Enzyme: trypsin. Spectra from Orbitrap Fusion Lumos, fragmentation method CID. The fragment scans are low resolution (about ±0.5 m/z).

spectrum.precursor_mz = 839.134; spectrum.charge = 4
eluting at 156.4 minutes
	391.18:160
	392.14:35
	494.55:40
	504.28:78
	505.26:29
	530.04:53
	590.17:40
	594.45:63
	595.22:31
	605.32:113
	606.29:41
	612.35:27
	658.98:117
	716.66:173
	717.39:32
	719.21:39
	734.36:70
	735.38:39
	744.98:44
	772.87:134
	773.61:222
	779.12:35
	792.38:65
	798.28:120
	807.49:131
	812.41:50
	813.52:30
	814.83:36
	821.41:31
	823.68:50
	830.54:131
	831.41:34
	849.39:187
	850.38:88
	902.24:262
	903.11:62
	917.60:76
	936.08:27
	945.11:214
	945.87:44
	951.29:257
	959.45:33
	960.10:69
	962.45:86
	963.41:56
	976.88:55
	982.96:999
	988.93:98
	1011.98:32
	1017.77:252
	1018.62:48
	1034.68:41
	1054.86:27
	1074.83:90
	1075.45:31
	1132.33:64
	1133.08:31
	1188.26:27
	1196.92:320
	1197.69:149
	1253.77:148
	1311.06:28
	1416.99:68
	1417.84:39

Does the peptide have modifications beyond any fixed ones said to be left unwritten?
Yes. Modification list: a TMT 6/10/11-plex tag on the N-terminus and a TMT 6/10/11-plex tag on K5.

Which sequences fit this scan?
[+229.1629]-AEAEK[+229.1629]AEEDLEEDDDDELDETLSER
ID confidence: 99%

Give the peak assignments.
y3 at 391.18; y3 13C at 392.14; y4 at 504.28; y4 13C at 505.26; b7++ at 594.45; y5 at 605.32; y5 13C at 606.29; b4-H2O at 612.35; b8++ at 658.98; b9++ at 716.66; y6-NH3 at 717.39; y6 at 734.36; y6 13C at 735.38; b10++ at 772.87; y7 at 849.39; y7 13C at 850.38; b12++ at 902.24; b13++ at 959.45; y8 at 962.45; y8 13C at 963.41; b15++ or y18-H2O++ at 1074.83; b17++ at 1196.92

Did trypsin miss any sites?
Total missed: 1 (after K5).

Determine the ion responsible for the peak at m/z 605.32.
The identity of the m/z 605.32 peak is y5: the last 5 residues (TLSER), charge 1+.